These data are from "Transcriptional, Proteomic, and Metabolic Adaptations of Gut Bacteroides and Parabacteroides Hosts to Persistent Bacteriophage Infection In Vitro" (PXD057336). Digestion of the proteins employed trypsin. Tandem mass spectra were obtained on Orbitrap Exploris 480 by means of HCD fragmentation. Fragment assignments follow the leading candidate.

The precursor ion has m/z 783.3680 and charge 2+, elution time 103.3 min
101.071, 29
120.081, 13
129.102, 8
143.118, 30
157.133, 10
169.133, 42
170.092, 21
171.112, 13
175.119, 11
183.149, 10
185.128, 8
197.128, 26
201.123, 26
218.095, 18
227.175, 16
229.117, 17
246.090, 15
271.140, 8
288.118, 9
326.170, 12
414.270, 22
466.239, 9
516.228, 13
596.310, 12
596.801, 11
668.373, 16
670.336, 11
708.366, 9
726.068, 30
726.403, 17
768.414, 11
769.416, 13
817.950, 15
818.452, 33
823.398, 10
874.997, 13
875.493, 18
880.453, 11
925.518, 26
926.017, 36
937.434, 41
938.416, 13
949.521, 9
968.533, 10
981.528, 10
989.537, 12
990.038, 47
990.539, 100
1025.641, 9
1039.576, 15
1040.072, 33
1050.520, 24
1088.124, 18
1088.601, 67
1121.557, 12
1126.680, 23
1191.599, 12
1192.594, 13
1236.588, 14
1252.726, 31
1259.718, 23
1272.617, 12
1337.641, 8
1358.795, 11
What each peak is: y1 +R = 175.119, y4 +GYA = 466.239, y6 +LE = 708.366, y7 +D = 823.398, y8 +N = 937.434, y9 +I = 1050.520, y10 +A = 1121.557, y11 +D = 1236.588, y12 +T = 1337.641, b2 +DL = 229.117, b5 +TDA = 516.228, a2 = 201.123
Leading candidate: DLTDAINDLEGYAR (confidence 0.90)
Molecular formula: C66H104N18O26 | Error: -9.9 ppm | Matched intensity: 15% | Bonds covered: 9 of 13 | Protein's organism: Bacteroides intestinalis | Precursor neutral mass: 1564.721 Da